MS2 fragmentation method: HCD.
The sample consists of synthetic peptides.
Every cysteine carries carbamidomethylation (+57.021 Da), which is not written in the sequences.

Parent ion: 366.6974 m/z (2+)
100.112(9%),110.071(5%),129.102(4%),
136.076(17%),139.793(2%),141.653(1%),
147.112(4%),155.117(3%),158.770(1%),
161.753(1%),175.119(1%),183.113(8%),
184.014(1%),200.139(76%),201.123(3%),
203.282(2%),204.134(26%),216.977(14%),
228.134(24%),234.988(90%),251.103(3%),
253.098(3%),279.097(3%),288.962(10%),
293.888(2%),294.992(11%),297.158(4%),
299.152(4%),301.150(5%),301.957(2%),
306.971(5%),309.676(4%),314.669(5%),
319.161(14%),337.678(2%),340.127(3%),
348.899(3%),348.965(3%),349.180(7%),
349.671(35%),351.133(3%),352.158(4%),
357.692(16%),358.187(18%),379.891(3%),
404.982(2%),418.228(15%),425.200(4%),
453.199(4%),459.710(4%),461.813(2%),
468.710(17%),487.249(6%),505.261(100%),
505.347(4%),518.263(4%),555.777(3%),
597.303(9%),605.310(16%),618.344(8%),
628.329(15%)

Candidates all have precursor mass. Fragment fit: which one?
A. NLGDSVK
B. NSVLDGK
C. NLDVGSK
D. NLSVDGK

D, namely NLSVDGK.

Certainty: firm, 99%
Peaks accounted for:
- y1, 147.112
- y2, 204.134
- y3, 319.161
- y4, 418.228
- y5, 505.261
- y6, 618.344
- y6^2+, 309.676
- b2, 228.134
- y1-18, 129.102
- y3-18, 301.150
- y5-18, 487.249
- b3-18, 297.158
- a2, 200.139
- prec-18^2+, 357.692
- prec-17^2+, 358.187
- int(LS-18), 183.113
- int(LS), 201.123